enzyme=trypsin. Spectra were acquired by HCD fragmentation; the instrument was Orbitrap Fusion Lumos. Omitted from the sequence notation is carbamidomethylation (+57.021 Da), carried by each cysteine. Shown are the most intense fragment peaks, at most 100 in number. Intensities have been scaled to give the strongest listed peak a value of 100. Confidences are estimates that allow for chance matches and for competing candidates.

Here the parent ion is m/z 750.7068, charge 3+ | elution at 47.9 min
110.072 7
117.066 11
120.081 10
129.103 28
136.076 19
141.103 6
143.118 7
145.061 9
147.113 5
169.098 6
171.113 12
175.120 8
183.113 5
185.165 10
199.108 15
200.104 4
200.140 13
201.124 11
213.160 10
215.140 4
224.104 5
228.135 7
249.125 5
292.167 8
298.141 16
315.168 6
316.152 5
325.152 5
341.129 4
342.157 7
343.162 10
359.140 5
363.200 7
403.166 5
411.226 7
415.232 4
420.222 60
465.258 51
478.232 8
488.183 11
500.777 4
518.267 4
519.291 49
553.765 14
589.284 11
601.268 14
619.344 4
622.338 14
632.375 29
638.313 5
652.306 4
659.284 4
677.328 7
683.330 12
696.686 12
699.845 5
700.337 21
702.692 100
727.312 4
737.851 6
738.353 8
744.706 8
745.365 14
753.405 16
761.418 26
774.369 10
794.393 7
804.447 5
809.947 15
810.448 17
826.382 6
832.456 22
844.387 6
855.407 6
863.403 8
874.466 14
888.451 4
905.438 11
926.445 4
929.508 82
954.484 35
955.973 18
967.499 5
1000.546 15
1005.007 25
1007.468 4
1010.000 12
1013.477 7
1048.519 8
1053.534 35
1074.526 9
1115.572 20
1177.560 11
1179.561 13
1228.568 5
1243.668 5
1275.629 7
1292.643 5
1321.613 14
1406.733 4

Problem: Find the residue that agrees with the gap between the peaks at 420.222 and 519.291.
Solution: Subtraction gives 99.069, which matches the residue mass of valine (V) (99.068).

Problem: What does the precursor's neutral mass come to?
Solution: 2249.099 Da, found by subtracting 1.00728 from the m/z and multiplying the difference by 3.

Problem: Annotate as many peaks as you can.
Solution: 702.692 (y19+++) | 929.508 (y9) | 420.222 (y4) | 465.258 (y9++) | 519.291 (y5) | 1053.534 (y19++) | 954.484 (y17++) | 632.375 (y6) | 761.418 (y7) | 1005.007 (y18++) | 832.456 (y8) | 700.337 (int(PTCELV)) | 1115.572 (y11) | 136.076 (Imm-Y) | 810.448 (y15++ M+1) | 298.141 (int(PAE)) | 753.405 (y14++) | 199.108 (int(PT)) | 809.947 (y15++) | 1000.546 (y10) | 874.466 (y16++) | 622.338 (y12++) | 601.268 (int(PTCEL)) | 1321.613 (b12) | 171.113 (int(PT-CO)) | 488.183 (int(PTCE)) | 117.066 (a2) | 343.162 (b4) | 213.160 (int(LV)) | 185.165 (int(LV-CO)) | 145.061 (b2) | 744.706 (parent-H2O+++) | 478.232 (int(YKDA)) | 175.120 (y1) | 292.167 (int(YK)) | 363.200 (y3) | 411.226 (int(PAEL)) | 169.098 (int(AP)) | 844.387 (b8) | 141.103 (int(AP-CO)) | 315.168 (a4) | 826.382 (b8-H2O) | 1243.668 (y12) | 325.152 (b4-H2O) | 359.140 (int(PTC)) | 403.166 (int(CEL)) | 224.104 (b3-H2O) | 500.777 (y10++) | 341.129 (int(PTC-H2O)) | 727.312 (b7-H2O) | 652.306 (b12-H2O++) | 1406.733 (y13)

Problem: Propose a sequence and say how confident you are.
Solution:
1. GSPTCELVYKDAPAELVGSTR	99%